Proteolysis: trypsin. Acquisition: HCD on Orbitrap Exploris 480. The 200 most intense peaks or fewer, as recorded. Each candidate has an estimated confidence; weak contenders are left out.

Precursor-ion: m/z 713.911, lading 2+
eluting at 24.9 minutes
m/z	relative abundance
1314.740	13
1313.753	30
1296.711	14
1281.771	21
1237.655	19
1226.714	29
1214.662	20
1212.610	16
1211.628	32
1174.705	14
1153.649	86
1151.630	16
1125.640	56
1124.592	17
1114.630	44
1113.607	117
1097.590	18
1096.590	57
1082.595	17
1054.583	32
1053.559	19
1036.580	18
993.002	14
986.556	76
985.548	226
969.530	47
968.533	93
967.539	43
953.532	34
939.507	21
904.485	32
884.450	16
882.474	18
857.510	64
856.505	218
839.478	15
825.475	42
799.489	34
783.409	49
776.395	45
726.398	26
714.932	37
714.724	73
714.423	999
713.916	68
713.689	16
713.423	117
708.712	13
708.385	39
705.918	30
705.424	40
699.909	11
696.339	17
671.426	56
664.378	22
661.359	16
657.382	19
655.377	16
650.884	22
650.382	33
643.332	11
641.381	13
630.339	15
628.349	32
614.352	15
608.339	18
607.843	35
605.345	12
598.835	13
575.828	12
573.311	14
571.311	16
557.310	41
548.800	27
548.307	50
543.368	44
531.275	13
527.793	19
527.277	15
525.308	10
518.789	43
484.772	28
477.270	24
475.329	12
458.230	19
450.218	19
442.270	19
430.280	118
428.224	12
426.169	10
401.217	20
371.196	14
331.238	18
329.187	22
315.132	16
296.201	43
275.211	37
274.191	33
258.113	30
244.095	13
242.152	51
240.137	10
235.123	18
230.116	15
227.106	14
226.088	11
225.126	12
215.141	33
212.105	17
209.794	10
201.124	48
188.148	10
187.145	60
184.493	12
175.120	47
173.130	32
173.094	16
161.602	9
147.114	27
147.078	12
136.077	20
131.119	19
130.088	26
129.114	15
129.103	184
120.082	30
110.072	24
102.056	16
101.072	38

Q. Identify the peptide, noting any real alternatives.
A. ISLQEGQQIGVVR 99%

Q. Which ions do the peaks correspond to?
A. [(175.120, "y1+"), (274.191, "y2+"), (430.280, "y4+"), (543.368, "y5+"), (671.426, "y6+"), (799.489, "y7+"), (856.505, "y8+"), (985.548, "y9+"), (1113.607, "y10+"), (557.310, "y10++"), (1226.714, "y11+"), (201.124, "b2+"), (442.270, "b4+"), (571.311, "b5+"), (884.450, "b8+"), (1153.649, "b11+"), (839.478, "y8-NH3+"), (967.539, "y9-H2O+"), (968.533, "y9-NH3+"), (484.772, "y9-NH3++"), (1096.590, "y10-NH3+"), (548.307, "y10-H2O++"), (548.800, "y10-NH3++"), (605.345, "y11-NH3++"), (1296.711, "y12-NH3+"), (296.201, "b3-H2O+"), (173.130, "a2+"), (1125.640, "a11+"), (230.116, "int(QE-CO)"), (242.152, "int(LQ)"), (258.113, "int(QE)"), (315.132, "int(QEG)"), (329.187, "int(SLQ)"), (371.196, "int(LQE)"), (458.230, "int(SLQE)"), (101.072, "Q immonium"), (102.056, "E immonium"), (129.114, "R immonium"), (857.510, "y8+ M+1"), (969.530, "y9-NH3+ M+1"), (986.556, "y9+ M+1"), (1097.590, "y10-NH3+ M+1")]

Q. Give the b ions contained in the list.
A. b2, b4, b5, b8 and b11.

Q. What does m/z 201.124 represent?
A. The ion at m/z 201.124 is b2+, corresponding to the first 2 residues (IS), charge 1+.

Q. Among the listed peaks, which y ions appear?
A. y1, y2, y4, y5, y6, y7, y8, y9, y10 and y11.

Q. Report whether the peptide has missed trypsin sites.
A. No missed sites.